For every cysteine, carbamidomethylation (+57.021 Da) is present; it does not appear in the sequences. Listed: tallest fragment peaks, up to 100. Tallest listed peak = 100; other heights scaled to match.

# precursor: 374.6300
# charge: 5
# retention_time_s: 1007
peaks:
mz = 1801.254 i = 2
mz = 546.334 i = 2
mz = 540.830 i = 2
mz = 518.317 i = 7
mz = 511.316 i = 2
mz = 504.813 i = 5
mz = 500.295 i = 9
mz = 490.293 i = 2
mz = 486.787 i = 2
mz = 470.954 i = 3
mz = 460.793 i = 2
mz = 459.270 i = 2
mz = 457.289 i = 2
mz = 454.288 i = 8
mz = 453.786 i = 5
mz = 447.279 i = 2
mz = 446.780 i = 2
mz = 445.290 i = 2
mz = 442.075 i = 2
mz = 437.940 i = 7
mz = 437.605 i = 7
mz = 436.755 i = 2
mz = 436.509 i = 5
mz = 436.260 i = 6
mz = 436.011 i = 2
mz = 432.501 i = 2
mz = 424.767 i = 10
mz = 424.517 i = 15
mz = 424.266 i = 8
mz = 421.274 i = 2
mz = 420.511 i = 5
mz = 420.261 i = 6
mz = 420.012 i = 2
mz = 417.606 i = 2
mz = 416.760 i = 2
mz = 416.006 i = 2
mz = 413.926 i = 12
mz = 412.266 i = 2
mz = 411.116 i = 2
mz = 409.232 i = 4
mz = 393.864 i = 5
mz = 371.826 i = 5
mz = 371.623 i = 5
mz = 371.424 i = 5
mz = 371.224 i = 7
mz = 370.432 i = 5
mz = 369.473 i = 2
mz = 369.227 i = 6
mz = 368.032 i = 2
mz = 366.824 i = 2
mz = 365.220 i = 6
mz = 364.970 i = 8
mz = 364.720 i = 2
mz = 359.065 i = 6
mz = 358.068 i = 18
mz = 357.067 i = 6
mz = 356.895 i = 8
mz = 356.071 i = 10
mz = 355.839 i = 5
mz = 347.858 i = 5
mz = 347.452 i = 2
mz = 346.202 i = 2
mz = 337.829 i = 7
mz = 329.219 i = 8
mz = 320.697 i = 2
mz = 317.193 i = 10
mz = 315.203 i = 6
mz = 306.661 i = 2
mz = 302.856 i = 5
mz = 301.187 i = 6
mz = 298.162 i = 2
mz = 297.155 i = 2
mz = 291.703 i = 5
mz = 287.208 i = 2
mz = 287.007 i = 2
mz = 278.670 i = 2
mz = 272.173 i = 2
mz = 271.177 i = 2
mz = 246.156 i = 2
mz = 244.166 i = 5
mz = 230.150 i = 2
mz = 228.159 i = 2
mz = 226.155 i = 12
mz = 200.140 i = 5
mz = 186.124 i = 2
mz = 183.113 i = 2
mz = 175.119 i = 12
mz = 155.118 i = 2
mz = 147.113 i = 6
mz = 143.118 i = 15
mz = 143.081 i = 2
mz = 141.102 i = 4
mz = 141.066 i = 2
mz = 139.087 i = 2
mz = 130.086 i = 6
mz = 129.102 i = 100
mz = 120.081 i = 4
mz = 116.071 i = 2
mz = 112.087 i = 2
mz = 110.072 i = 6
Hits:
1) KSTGGKAPRKQLATKAAR (0.90)
Mods: none; Monoisotopic mass: 1868.1068 Da; Error: +3.6 ppm; Bonds covered: 7 of 17; Measured neutral mass: 1868.114 Da; Residues the ladder does not order: K1-K6, P8-A13
Assignments:
112.087  Imm-R-NH3
175.119  y1
246.156  y2
317.193  y3
371.224  parent-NH3^5
371.424  parent-NH3^5 iso1
371.623  parent-NH3^5 iso2
371.826  parent-NH3^5 iso3
413.926  y11^3
437.605  y12^3
437.940  y12^3 iso1
445.290  y4
518.317  b15^3
546.334  y5

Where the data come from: Organism: Homo sapiens. Recorded for this sample: strain: K562; material: nuclear fraction; extract: total protein; method: nanoLC-MS/MS Q Exactive Plus, data-dependent; fraction: unfractionated. Proteins were proteolysed with trypsin. Ions fragmented via HCD.